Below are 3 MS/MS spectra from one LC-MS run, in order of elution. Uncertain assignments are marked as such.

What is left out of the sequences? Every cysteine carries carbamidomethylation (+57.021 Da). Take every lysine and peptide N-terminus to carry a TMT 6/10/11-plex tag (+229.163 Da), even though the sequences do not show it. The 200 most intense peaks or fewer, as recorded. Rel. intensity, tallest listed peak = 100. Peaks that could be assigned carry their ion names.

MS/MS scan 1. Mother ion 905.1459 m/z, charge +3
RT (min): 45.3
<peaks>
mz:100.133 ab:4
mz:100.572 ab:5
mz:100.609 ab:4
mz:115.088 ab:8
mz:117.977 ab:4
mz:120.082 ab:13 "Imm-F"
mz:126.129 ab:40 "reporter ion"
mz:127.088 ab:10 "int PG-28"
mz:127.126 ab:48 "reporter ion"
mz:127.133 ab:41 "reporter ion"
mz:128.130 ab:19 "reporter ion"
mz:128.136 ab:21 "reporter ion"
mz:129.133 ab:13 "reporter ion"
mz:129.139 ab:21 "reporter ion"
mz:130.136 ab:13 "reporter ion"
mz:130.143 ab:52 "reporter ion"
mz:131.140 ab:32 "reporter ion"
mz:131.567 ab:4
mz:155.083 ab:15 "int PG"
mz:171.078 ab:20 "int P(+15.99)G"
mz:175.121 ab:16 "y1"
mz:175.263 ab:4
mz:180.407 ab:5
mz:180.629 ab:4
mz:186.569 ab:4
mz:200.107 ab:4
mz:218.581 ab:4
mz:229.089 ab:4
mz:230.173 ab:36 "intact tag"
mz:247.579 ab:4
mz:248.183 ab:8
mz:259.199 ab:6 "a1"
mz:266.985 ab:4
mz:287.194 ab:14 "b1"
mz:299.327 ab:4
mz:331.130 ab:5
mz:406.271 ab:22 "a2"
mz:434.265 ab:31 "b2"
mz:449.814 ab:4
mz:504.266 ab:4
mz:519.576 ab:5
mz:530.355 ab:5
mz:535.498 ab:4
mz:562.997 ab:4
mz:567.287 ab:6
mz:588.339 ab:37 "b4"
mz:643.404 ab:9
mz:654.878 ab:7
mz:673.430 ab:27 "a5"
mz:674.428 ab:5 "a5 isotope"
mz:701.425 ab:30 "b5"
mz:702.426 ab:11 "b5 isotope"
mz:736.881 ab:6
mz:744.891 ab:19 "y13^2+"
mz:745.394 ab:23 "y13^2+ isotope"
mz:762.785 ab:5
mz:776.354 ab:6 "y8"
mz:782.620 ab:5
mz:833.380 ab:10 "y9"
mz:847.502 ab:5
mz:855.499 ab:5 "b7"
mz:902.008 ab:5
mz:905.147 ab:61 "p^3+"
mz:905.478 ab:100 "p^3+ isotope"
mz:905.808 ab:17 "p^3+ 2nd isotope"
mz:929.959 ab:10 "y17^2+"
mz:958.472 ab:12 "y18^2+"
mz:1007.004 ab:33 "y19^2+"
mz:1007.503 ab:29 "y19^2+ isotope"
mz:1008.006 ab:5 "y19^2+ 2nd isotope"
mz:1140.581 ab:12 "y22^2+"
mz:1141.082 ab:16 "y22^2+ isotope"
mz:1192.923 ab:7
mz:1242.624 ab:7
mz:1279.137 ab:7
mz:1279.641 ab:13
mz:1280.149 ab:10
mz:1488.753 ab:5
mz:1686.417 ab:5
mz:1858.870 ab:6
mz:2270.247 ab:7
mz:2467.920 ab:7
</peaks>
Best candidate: GFPGLPGPSGEP(+15.99)GKQGPSGSSGER
Estimated confidence: 40%

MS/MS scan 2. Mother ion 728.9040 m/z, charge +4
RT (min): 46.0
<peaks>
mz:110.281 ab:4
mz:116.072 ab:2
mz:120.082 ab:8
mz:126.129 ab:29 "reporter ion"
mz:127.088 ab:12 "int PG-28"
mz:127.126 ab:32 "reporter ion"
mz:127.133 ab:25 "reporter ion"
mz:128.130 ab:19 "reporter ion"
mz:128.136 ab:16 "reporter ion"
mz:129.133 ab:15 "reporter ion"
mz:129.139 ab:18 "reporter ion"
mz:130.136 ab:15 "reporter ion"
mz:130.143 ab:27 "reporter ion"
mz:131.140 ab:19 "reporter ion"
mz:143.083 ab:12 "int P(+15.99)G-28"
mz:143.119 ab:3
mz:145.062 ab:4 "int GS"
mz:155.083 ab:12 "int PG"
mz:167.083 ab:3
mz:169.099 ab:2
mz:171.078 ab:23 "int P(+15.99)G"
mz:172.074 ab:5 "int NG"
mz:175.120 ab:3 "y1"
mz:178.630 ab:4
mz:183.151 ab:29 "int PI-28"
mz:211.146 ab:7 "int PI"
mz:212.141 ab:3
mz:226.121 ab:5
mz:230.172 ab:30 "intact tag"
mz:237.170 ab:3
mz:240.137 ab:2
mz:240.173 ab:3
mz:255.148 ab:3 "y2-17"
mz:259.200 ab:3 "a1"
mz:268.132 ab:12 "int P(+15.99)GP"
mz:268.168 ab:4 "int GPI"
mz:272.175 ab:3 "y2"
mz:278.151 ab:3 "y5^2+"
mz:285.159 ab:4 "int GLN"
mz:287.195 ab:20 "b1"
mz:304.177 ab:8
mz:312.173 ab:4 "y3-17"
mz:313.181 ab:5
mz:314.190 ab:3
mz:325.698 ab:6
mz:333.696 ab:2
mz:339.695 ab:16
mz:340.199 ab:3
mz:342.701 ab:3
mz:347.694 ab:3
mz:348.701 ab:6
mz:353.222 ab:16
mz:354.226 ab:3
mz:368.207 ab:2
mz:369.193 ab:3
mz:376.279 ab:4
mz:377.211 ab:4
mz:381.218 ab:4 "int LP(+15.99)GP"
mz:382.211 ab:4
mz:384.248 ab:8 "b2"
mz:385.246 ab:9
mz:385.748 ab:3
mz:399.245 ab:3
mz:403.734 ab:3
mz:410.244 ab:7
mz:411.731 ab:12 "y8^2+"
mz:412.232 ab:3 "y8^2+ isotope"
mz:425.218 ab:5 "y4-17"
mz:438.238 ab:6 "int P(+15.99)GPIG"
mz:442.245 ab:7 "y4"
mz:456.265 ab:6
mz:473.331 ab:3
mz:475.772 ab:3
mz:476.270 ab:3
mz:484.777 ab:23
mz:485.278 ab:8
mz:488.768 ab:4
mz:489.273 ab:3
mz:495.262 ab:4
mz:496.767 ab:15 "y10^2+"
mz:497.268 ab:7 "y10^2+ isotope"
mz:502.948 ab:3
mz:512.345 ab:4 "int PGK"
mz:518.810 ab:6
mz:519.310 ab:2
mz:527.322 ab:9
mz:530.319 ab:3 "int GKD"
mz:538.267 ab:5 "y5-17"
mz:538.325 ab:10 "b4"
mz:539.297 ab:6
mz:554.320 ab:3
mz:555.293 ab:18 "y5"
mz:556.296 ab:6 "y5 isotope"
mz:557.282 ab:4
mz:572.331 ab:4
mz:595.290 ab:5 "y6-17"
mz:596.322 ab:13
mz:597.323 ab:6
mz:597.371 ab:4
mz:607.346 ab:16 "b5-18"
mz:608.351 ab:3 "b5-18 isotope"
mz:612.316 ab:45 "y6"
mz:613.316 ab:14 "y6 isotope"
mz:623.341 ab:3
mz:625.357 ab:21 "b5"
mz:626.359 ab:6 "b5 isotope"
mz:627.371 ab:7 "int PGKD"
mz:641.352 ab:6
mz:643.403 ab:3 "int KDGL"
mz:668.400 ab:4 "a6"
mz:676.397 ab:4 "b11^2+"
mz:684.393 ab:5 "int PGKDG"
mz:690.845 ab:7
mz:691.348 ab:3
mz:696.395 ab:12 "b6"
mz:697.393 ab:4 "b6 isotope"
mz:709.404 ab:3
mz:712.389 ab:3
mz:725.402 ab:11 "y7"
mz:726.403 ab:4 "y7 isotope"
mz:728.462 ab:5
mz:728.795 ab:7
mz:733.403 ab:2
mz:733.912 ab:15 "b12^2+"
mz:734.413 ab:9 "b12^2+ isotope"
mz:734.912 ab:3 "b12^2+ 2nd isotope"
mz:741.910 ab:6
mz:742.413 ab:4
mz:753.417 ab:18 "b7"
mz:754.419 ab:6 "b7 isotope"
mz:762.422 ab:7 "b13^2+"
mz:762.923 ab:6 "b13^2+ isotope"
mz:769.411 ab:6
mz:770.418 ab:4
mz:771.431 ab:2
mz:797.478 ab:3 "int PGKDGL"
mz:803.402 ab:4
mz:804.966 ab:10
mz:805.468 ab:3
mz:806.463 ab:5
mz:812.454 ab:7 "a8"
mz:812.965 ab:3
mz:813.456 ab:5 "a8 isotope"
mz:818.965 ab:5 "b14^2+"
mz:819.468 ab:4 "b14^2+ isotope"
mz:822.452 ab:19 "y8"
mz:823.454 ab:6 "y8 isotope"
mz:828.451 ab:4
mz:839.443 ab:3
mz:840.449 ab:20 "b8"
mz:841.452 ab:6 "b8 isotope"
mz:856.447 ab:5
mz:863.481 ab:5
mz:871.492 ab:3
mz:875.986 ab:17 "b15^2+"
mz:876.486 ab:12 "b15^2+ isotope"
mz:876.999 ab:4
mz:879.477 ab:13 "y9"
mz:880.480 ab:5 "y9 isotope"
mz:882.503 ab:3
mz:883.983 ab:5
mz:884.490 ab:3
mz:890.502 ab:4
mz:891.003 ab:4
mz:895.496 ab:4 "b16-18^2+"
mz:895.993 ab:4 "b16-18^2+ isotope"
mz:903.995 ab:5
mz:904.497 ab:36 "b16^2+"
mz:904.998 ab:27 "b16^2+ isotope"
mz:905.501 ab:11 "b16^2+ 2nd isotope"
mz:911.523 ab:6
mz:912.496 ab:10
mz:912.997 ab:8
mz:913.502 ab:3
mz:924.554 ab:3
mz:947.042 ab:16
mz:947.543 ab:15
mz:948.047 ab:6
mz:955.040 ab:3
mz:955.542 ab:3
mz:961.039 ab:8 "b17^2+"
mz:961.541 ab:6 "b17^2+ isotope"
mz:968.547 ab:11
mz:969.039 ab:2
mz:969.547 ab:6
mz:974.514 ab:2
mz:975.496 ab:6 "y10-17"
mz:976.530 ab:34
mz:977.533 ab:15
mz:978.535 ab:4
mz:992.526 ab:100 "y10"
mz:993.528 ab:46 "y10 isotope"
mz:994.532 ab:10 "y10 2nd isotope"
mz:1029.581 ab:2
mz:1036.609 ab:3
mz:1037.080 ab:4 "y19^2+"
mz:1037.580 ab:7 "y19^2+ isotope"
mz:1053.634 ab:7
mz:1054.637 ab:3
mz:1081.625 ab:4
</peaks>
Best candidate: GPPGSAGSPGKDGLNGLP(+15.99)GPIGP(+15.99)P(+15.99)GPR
Estimated confidence: 70%

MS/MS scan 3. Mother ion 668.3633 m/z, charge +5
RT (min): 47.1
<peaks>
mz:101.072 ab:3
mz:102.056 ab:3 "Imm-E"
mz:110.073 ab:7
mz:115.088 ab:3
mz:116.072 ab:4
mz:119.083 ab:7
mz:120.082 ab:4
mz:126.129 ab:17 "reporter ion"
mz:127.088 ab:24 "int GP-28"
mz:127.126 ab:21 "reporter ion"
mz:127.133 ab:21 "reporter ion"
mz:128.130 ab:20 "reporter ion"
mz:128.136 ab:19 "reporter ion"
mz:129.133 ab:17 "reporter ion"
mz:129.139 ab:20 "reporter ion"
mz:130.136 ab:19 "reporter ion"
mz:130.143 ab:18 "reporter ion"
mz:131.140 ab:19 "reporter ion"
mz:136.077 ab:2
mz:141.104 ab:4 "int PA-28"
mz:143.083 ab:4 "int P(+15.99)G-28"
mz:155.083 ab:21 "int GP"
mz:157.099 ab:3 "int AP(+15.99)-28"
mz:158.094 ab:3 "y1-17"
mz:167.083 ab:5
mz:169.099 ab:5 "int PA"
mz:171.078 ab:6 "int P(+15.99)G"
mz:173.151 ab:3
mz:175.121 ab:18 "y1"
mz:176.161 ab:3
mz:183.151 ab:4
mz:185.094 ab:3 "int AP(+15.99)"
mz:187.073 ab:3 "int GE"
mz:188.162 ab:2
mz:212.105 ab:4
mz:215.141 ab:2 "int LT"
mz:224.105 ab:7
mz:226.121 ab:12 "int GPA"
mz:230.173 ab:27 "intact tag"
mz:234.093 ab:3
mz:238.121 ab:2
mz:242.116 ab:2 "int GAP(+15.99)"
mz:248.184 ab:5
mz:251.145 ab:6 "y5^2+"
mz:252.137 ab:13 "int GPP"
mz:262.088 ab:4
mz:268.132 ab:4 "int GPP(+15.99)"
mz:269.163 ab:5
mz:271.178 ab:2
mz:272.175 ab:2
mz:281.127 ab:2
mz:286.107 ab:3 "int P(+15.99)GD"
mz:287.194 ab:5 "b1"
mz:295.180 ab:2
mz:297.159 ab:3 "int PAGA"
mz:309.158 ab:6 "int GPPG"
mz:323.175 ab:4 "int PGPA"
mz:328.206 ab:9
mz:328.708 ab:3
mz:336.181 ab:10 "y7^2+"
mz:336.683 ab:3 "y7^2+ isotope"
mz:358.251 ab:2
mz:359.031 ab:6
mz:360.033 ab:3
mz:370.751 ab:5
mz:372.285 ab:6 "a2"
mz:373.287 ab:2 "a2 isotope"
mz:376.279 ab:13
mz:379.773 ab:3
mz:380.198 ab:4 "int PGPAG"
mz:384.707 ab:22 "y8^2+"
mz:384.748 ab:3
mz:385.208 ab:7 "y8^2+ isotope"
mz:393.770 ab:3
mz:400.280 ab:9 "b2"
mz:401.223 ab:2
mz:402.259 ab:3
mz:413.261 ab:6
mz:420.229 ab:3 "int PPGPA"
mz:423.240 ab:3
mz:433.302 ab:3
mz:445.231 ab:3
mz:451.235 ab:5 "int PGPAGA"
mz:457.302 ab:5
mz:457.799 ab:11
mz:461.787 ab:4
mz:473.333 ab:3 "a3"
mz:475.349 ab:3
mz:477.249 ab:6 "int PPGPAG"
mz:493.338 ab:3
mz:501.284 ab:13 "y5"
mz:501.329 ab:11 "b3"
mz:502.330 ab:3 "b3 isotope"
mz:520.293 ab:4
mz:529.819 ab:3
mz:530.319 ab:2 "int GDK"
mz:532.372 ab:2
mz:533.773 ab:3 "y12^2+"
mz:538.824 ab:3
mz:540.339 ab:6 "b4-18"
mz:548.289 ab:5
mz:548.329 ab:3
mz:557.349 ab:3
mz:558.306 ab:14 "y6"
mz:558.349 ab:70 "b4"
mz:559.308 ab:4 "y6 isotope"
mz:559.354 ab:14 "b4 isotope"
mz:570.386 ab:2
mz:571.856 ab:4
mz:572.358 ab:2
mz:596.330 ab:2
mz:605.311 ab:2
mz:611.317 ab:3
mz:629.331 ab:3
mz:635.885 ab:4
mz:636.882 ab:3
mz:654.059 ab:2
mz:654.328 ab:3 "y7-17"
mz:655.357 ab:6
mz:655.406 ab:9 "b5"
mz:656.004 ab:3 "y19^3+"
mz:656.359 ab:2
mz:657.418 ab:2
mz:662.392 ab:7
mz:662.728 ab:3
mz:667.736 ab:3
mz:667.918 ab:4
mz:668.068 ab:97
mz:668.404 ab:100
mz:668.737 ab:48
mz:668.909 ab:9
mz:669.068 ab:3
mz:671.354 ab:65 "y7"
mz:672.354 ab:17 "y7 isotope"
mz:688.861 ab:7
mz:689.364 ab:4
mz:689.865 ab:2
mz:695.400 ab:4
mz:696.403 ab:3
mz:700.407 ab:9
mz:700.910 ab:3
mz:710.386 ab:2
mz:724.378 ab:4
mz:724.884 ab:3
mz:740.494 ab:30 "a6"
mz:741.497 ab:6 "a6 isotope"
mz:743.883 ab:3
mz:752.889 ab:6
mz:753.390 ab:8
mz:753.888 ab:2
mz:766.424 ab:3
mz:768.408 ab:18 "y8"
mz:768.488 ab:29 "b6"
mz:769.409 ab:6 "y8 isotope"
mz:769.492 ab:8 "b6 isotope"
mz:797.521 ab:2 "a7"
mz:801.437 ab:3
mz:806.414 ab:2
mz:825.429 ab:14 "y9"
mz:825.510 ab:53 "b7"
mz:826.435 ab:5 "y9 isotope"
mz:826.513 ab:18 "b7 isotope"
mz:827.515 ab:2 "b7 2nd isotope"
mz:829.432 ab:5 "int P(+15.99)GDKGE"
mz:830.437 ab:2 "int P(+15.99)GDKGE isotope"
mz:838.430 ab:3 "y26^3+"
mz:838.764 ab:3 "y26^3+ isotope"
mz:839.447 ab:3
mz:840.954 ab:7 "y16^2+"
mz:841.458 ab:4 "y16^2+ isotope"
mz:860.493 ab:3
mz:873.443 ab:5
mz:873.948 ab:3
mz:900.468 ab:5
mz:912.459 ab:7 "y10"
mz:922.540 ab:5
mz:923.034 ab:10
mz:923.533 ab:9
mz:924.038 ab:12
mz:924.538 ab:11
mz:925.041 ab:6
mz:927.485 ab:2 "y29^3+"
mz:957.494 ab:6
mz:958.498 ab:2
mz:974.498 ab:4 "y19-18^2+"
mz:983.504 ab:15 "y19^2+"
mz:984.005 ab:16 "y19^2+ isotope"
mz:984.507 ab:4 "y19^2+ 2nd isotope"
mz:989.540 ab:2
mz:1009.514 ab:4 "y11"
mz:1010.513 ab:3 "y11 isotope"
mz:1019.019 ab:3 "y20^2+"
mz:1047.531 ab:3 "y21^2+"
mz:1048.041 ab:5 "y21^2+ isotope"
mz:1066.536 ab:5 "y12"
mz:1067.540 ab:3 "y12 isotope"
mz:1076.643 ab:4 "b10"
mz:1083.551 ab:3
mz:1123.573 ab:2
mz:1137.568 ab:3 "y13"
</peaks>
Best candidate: GLTGPIGPPGPAGAP(+15.99)GDKGEAGPSGPP(+15.99)GPTGAR
Estimated confidence: 70%

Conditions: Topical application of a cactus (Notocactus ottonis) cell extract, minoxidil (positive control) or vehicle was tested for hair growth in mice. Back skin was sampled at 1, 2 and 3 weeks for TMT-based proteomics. Skin proteins extracted, FASP trypsin digestion, TMT 10-plex labelling, basic pH reversed-phase stage-tip fractionation into 12 fractions, LC-MS/MS on Q Exactive. Sample conditions: organism: Mus musculus; material: skin; treatment: vehicle (propylene glycol, ethanol, water); time: 1 week; fraction: 4. Digestion protease: trypsin. Instrument = Q Exactive; fragmentation = HCD.